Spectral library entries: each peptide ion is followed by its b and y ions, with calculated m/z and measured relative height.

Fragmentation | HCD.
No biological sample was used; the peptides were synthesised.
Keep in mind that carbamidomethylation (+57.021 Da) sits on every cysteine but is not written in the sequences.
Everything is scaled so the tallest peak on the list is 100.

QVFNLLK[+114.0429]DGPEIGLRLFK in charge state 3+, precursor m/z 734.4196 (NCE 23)
<peaks>
147.113 / 5 [y1]
228.134 / 27 [b2]
294.181 / 2 [y2]
367.240 / 2 [y6++]
375.203 / 6 [b3]
423.782 / 3 [y7++]
489.246 / 2 [b4]
536.829 / 5 [y9++]
565.340 / 42 [y10++]
602.330 / 5 [b5]
622.854 / 16 [y11++]
678.351 / 3 [b11++]
715.414 / 6 [b6]
743.922 / 29 [y12++]
800.464 / 46 [y13++]
846.556 / 3 [y7]
857.007 / 14 [y14++]
914.028 / 26 [y15++]
957.552 / 2 [b7]
987.562 / 100 [y16++]
1028.073 / 4 [b17++]
1037.096 / 5 [y17++]
1129.673 / 2 [y10]
</peaks>

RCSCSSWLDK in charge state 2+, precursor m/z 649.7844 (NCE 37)
<peaks>
147.113 / 58 [y1]
262.140 / 81 [y2]
317.139 / 3 [b2]
375.224 / 23 [y3]
404.171 / 4 [b3]
561.303 / 4 [y4]
564.202 / 10 [b4]
648.335 / 2 [y5]
651.234 / 20 [b5]
735.367 / 1 [y6]
738.266 / 100 [b6]
924.345 / 72 [b7]
982.430 / 1 [y8]
1037.429 / 21 [b8]
1152.456 / 35 [b9]
</peaks>

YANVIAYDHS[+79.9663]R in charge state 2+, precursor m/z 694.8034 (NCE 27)
<peaks>
175.119 / 4 [y1]
235.108 / 27 [b2]
349.151 / 100 [b3]
448.219 / 66 [b4]
471.197 / 7 [y7++]
479.176 / 11 [y3]
520.732 / 6 [y8++]
561.303 / 19 [b5]
577.753 / 28 [y9++]
594.203 / 10 [y4]
613.272 / 9 [y10++]
632.340 / 12 [b6]
757.266 / 29 [y5]
828.304 / 89 [y6]
941.388 / 78 [y7]
1040.456 / 12 [y8]
1154.499 / 13 [y9]
</peaks>